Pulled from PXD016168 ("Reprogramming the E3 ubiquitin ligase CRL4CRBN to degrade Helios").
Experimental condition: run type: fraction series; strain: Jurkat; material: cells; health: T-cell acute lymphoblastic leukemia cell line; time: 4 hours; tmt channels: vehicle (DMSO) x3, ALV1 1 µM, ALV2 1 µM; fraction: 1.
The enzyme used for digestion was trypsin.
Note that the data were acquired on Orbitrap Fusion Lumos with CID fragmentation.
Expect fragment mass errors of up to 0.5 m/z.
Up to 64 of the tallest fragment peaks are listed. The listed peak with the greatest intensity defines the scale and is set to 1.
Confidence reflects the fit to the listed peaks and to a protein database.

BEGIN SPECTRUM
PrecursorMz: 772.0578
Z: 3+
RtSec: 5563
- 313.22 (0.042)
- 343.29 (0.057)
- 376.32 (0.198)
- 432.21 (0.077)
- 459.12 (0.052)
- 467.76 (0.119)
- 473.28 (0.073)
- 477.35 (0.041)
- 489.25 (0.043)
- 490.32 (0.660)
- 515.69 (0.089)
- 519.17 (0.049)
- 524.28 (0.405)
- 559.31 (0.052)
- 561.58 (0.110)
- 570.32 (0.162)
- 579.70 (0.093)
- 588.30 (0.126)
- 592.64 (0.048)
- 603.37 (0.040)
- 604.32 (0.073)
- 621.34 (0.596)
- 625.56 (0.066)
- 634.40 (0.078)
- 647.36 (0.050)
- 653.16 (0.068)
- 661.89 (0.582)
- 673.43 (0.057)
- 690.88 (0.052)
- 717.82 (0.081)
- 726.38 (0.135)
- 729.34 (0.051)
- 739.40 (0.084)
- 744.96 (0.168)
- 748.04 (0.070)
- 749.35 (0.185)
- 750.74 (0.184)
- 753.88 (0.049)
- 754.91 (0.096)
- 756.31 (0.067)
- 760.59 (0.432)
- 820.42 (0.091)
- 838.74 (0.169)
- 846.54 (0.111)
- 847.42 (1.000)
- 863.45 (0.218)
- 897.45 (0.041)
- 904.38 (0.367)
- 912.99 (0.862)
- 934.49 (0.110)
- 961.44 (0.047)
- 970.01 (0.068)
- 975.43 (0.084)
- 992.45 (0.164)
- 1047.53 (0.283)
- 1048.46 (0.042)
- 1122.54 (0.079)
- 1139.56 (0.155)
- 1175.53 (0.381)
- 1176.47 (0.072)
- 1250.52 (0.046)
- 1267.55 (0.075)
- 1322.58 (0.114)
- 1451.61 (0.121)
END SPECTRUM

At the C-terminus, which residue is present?
That is lysine (K).

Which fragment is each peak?
376.32 [y1]; 490.32 [y2]; 621.34 [y3]; 749.35 [y4]; 863.45 [y5]; 432.21 [y5^2]; 992.45 [y6]; 1139.56 [y7]; 570.32 [y7^2]; 1267.55 [y8]; 634.40 [y8^2]; 690.88 [y9^2]; 748.04 [y10^2]; 343.29 [b1]; 559.31 [b3]; 673.43 [b4]; 820.42 [b5]; 934.49 [b6]; 467.76 [b6^2]; 1047.53 [b7]; 524.28 [b7^2]; 1175.53 [b8]; 588.30 [b8^2]; 1322.58 [b9]; 661.89 [b9^2]; 1451.61 [b10]; 726.38 [b10^2]; 847.42 [b12^2]; 912.99 [b13^2]; 970.01 [b14^2]; 473.28 [y2-17]; 603.37 [y3-18]; 604.32 [y3-17]; 975.43 [y6-17]; 1122.54 [y7-17]; 904.38 [b13-18^2]; 717.82 [b10-18^2 or b10-17^2]; 1048.46 [b7 13C]; 1176.47 [b8 13C]

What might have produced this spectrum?
(tmt)-ISENM(ox)NLQFENQMNK(tmt) 99%

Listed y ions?
y1, y2, y3, y4, y5, y6, y7, y8, y9 and y10.